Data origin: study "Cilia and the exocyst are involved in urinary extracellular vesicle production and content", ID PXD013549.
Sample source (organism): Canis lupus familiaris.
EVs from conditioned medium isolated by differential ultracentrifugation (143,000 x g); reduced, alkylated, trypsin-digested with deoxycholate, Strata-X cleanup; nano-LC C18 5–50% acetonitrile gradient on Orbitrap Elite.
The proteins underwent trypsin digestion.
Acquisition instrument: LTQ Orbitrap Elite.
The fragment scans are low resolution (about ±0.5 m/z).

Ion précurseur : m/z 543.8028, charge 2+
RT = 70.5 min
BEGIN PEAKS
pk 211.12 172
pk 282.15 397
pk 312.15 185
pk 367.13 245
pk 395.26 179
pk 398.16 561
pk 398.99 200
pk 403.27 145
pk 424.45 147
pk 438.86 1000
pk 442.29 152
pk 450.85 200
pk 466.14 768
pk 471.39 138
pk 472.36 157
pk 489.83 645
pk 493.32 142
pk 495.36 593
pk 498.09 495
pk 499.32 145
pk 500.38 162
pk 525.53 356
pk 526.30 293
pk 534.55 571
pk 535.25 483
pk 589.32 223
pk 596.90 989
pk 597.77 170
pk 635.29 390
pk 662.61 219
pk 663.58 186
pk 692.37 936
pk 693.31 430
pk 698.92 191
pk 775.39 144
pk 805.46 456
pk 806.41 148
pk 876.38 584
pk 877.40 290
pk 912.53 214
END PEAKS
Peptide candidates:
1. PLALGHWHR [99%]
Modifications: none
Formula: C51H75N17O10
Theoretical neutral mass: 1085.5883 Da
Precursor error: +2.5 ppm
Bonds covered: 8 of 8
Termini: one end was not made by the enzyme
Stretches of unproven order: none
Fragment ions: 211.12 is b2; 282.15 is b3; 312.15 is y2; 395.26 is b4; 403.27 is y6++; 438.86 is y7++; 495.36 is y8++; 498.09 is y3; 534.55 is parent-H2O++; 589.32 is b6; 635.29 is y4; 692.37 is y5; 693.31 is y5 M+1; 775.39 is b7; 805.46 is y6; 806.41 is y6 M+1; 876.38 is y7; 877.40 is y7 M+1; 912.53 is b8